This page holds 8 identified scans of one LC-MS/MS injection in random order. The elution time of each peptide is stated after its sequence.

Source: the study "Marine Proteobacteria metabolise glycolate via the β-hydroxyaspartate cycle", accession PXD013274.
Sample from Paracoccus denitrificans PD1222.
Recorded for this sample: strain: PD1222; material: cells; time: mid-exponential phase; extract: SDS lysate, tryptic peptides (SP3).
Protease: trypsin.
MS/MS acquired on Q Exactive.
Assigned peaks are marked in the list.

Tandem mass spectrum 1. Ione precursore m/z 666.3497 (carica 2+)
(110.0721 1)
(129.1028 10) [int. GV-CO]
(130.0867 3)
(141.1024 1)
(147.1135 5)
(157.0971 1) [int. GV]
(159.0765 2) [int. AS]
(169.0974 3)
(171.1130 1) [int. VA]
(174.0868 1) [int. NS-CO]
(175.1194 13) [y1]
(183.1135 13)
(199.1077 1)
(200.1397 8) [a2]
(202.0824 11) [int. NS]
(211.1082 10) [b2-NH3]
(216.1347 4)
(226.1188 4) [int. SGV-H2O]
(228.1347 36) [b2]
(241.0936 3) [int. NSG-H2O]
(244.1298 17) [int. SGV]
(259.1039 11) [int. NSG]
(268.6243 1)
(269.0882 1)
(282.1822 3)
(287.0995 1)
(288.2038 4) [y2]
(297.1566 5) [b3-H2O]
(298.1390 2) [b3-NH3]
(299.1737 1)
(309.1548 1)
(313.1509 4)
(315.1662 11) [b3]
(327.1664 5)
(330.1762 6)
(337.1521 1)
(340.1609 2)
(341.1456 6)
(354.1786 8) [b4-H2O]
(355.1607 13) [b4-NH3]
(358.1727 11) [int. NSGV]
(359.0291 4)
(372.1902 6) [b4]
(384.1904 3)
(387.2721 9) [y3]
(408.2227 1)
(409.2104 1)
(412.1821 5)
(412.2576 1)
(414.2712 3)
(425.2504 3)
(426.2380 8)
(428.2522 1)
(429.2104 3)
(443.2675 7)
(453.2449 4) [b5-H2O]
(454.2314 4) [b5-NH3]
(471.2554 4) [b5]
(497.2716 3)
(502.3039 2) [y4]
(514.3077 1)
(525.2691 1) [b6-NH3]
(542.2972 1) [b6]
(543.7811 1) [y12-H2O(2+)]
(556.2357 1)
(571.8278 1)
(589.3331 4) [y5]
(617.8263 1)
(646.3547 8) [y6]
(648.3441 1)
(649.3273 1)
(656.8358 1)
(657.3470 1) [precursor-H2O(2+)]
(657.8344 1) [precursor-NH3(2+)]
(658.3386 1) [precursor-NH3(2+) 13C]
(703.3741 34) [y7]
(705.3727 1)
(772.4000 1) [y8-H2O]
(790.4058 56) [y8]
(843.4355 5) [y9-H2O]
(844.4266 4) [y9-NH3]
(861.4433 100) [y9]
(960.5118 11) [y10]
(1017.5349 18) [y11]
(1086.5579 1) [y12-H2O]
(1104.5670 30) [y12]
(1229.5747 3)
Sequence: LNSGVASGGSDVIR
Probability correct: 98%
RT (min): 31.6

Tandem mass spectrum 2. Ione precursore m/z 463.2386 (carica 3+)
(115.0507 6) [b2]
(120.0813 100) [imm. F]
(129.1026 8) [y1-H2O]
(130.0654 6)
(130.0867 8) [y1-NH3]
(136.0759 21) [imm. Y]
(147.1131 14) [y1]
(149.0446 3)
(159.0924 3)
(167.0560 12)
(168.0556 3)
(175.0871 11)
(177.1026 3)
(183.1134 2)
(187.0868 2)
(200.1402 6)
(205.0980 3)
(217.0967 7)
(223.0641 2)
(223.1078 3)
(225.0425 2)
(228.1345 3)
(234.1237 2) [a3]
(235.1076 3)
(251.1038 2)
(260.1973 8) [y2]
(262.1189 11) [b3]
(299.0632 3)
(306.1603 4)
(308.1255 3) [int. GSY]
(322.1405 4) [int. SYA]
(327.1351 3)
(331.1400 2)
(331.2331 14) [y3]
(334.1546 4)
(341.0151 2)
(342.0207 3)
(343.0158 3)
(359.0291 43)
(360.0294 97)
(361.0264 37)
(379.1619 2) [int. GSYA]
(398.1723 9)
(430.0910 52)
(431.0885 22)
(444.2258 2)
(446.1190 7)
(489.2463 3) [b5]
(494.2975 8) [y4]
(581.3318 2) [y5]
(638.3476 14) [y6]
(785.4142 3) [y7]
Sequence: GGFNLNFGSYALK
Probability correct: 99%
RT (min): 93.5

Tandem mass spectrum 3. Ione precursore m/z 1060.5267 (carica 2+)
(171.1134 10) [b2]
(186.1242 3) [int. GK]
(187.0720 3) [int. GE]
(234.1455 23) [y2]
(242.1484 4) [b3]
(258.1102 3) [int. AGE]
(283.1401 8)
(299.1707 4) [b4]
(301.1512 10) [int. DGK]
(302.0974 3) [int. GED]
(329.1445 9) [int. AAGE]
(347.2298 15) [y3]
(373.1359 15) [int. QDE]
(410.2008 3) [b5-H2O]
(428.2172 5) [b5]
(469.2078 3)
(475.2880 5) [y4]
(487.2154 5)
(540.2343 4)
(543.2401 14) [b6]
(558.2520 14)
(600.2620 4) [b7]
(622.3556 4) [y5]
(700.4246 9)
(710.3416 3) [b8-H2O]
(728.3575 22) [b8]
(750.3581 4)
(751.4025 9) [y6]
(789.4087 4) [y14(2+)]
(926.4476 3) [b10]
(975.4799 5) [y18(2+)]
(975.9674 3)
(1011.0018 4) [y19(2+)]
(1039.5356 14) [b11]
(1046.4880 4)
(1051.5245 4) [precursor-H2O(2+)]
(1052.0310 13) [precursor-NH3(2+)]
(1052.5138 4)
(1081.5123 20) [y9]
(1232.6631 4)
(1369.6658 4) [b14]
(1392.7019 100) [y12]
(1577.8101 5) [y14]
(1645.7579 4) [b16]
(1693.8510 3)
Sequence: VAAGEDGKPTISQDEFQLSK
Probability correct: 99%
RT (min): 49.8

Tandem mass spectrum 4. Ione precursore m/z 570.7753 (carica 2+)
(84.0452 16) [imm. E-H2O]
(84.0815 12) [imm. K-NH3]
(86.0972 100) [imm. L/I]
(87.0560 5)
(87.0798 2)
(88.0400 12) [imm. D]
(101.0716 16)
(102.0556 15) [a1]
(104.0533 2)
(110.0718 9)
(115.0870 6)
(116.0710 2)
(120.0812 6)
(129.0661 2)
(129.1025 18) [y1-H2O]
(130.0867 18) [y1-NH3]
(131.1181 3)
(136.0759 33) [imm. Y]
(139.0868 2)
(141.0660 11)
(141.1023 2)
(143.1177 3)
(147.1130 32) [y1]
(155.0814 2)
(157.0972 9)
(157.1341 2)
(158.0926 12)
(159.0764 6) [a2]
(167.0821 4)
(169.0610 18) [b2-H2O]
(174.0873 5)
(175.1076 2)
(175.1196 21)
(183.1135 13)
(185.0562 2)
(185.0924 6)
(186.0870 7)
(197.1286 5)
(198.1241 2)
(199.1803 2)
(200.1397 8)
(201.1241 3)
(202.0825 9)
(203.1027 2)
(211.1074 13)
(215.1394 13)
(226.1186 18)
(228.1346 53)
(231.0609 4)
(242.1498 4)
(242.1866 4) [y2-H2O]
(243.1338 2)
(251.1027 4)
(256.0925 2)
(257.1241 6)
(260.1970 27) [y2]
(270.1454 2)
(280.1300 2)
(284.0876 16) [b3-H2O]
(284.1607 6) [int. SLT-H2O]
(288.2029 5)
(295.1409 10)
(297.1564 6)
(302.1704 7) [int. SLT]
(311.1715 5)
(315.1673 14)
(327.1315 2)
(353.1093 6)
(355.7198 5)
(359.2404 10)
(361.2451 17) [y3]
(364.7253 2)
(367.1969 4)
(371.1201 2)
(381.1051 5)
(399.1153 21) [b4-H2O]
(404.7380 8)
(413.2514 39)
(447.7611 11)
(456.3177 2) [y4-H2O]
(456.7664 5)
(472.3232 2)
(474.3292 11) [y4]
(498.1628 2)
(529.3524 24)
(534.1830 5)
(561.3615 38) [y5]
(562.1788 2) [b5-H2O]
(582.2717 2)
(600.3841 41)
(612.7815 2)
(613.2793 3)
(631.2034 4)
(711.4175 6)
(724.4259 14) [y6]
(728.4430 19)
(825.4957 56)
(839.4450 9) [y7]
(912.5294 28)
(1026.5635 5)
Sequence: EGDDYSLTLK
Probability correct: 99%
Probably co-isolated: LNSPQAGLALR (2+, m/z 570.33): y1 at 175.1196; b2 at 228.1346; y2 at 288.2029; b3 at 315.1673; y3 at 359.2404; y4 at 472.3232; y6 at 600.3841; y7 at 728.4430; y8 at 825.4957; y9 at 912.5294; y10 at 1026.5635
RT (min): 45.1

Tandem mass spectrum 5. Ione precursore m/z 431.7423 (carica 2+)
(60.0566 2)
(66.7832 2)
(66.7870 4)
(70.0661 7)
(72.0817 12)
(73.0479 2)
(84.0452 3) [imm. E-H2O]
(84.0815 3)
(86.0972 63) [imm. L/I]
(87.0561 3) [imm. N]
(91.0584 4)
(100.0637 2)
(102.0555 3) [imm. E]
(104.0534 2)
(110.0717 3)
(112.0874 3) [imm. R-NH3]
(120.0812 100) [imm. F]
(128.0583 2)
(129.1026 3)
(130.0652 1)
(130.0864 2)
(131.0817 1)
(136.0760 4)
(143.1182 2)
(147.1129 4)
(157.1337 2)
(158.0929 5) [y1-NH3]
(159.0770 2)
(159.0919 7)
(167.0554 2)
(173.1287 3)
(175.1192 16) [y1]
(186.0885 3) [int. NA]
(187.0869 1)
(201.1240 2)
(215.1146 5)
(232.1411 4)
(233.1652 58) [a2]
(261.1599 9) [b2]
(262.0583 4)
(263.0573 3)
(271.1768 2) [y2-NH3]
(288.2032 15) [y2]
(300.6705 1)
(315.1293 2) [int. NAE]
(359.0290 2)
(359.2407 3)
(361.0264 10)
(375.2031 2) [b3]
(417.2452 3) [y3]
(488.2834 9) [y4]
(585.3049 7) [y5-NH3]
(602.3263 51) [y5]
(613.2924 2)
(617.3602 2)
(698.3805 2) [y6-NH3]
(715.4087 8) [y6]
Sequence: FLNAELR
Probability correct: 99%
RT (min): 44.1

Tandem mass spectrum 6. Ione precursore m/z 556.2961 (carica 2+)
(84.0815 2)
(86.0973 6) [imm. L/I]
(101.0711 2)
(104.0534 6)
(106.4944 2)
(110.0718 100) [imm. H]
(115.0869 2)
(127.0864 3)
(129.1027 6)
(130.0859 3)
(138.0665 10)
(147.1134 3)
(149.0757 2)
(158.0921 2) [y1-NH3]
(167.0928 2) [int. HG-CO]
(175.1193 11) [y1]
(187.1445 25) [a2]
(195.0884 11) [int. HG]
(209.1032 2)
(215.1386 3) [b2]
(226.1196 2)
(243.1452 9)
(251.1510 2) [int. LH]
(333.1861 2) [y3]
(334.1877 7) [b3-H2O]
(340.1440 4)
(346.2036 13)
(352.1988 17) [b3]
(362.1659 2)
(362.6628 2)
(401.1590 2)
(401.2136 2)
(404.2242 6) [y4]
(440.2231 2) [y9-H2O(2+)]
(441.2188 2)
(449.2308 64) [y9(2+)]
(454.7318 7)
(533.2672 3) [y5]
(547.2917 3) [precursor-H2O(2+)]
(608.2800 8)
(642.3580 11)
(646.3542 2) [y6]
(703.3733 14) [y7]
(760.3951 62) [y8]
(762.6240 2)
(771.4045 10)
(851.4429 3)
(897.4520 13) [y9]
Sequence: TLHGGLEATGR
Probability correct: 99%
RT (min): 16.0

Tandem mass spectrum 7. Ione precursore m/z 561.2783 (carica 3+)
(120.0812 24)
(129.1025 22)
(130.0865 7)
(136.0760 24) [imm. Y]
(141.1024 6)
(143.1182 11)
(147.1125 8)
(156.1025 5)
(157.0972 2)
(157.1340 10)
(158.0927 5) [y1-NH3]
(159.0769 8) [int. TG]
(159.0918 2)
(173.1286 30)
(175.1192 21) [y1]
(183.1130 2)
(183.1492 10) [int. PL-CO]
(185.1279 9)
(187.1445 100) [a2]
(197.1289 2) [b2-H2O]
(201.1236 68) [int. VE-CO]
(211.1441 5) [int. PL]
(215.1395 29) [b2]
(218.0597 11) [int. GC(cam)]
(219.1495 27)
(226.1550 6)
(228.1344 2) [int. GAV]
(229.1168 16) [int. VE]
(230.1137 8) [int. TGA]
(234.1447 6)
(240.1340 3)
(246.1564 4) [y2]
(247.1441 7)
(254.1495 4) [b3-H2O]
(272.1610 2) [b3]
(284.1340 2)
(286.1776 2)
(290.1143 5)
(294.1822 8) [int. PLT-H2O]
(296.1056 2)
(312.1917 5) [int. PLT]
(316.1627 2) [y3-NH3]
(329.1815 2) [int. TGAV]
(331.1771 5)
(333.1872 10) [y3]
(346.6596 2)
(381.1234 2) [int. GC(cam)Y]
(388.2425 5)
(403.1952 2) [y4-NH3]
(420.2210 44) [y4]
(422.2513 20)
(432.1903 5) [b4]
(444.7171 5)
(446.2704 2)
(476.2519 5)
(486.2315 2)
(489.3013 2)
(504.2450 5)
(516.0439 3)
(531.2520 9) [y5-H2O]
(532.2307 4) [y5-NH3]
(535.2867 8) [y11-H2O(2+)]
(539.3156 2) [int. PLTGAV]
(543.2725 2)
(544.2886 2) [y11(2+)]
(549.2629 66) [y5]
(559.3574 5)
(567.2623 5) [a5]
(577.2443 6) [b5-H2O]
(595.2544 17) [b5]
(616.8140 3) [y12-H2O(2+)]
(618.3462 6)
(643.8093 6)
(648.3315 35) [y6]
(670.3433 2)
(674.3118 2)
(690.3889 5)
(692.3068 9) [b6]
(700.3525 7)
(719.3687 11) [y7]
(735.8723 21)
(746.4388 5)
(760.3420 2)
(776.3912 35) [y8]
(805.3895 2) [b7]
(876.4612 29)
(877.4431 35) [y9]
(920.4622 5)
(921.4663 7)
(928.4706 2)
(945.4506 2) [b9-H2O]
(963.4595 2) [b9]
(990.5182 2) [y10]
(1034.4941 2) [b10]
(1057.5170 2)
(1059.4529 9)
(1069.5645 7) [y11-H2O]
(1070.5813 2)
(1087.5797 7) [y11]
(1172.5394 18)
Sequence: TLGC(cam)YPLTGAVESSAR
Probability correct: 99%
RT (min): 62.2

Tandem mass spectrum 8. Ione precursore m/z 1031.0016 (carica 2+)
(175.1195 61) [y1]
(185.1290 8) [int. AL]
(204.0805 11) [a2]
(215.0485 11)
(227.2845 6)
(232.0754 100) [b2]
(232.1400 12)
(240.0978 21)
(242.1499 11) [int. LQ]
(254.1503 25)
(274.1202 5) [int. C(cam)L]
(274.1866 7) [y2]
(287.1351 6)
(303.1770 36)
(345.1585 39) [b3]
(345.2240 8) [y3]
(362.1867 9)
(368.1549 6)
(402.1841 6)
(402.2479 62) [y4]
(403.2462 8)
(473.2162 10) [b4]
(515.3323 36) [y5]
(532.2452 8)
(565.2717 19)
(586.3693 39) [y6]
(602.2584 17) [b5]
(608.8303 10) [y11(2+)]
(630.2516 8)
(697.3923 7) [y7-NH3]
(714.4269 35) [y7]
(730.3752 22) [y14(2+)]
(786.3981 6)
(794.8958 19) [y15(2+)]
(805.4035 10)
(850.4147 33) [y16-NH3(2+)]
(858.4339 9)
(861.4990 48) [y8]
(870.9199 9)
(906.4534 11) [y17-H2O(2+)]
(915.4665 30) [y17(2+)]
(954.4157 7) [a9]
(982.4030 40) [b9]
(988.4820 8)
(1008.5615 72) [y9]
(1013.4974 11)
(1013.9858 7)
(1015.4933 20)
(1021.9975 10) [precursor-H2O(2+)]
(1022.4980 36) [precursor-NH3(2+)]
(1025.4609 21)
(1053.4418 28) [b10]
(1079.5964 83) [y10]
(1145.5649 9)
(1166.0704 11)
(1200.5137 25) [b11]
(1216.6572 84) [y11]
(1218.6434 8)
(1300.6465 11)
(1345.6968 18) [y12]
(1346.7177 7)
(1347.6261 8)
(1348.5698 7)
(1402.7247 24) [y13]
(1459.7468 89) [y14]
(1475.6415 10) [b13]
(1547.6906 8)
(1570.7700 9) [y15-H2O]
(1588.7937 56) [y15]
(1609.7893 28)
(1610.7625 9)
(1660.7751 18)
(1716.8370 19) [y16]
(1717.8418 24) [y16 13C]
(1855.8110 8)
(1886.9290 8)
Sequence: AC(cam)LQEGGEHAFFQALGAVR
Probability correct: 99%
RT (min): 87.2